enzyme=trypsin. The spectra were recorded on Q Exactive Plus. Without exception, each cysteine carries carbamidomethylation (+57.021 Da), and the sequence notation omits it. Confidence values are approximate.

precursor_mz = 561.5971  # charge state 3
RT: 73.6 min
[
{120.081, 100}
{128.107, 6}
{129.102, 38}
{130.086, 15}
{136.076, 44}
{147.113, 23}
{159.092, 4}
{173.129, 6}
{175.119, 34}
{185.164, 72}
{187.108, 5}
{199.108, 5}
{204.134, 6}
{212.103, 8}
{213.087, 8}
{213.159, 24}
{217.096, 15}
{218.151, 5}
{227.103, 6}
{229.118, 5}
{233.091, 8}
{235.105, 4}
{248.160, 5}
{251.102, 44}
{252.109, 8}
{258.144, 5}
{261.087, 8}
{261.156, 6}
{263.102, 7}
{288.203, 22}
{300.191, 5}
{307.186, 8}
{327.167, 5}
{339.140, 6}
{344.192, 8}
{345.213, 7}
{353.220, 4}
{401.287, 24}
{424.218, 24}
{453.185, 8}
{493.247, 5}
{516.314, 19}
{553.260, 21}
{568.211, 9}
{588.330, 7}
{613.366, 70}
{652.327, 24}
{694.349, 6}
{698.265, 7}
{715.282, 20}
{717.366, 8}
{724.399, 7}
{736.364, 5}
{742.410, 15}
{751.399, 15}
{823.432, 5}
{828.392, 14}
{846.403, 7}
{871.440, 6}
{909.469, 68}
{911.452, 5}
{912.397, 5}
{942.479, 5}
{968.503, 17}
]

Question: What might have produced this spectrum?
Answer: FDSNHNPEEPDIIR, confident, 99%

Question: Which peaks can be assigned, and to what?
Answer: 120.08 [immonium F] | 613.37 [y5] | 175.12 [y1] | 401.29 [y3] | 288.20 [y2] | 715.28 [b6] | 516.31 [y4] | 968.50 [y8] | 742.41 [y6] | 453.19 [int SNHN] | 307.19 [y5^2+] | 724.40 [y6-H2O] | 263.10 [b2] | 339.14 [int SNH] | 235.11 [a2]